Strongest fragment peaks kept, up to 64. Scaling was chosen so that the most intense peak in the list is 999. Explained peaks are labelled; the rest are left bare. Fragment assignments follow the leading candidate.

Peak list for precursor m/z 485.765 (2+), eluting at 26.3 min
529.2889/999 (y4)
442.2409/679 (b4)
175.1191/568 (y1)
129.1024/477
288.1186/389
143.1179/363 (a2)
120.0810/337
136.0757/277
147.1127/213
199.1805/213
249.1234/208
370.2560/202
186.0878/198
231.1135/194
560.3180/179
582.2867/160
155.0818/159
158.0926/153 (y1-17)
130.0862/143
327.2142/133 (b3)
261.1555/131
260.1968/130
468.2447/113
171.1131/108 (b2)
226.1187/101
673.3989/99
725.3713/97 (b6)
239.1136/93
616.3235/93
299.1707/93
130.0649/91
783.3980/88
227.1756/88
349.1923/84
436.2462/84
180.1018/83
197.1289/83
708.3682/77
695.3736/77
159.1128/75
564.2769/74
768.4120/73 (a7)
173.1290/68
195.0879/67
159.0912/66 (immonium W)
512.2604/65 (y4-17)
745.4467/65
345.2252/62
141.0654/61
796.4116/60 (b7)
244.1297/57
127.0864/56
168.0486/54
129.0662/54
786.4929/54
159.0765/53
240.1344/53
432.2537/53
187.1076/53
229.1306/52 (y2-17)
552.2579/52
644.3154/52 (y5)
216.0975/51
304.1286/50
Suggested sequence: GLRDPWAR
Estimated confidence: 0.99
Mods: none
Monoisotopic mass: 969.5144 Da
Intensity explained: 36%
Bonds covered: 5 of 7
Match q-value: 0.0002
From protein: NADH dehydrogenase [ubiquinone] 1 beta subcomplex subunit 3 (Ndufb3, Q9CQZ6)
Protein positions: 46-53
Protein's organism: Mus musculus
Neutral mass: 969.515 Da

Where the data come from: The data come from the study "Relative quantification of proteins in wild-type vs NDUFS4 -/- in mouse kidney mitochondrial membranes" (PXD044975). Source organism: Mus musculus. Conditions of this sample: material: kidney mitochondrial membranes; genotype: wild type; health: healthy; time: age 4-5 weeks. The protease used was trypsin. Acquisition details: instrument Q Exactive HF, fragmentation HCD.